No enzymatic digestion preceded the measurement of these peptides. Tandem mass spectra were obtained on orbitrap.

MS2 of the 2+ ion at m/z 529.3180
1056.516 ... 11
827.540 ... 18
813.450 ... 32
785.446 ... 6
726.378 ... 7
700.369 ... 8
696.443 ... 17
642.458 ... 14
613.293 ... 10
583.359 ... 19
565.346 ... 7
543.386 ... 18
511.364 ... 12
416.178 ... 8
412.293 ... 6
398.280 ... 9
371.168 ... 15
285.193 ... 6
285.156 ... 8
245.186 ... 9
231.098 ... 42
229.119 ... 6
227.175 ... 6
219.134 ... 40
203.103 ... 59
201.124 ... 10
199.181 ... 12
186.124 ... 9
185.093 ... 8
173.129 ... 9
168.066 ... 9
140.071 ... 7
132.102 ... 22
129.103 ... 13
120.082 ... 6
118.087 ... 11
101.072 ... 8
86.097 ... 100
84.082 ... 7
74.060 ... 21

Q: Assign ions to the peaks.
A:
y1 +I 132.102
y2 +L 245.186
y5 +GKL 543.386
y6 +V 642.458
y8 +GQ 827.540
b2 +TE 231.098
b4 +GQ 416.178
b7 +VGK 700.369
b8 +L 813.450
y2-H2O 227.175
a1 74.060
a2 203.103
internal GK 186.124
internal GQV 285.156
internal VGK 285.193
internal VGKL 398.280
internal GKLL 412.293
imm. K-NH3 84.082
imm. L/I 86.097
imm. Q 101.072

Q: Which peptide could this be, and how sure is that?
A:
  TEGQVGKLLI, 99%

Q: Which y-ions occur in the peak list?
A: y1, y2, y5, y6 and y8.

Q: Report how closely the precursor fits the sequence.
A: Compared with the calculated m/z (529.3162), the error amounts to +3.3 ppm.

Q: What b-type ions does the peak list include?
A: b2, b4, b7 and b8.

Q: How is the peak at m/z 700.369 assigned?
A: m/z 700.369 is labelled b7, which refers to the first 7 residues (TEGQVGK), charge 1+.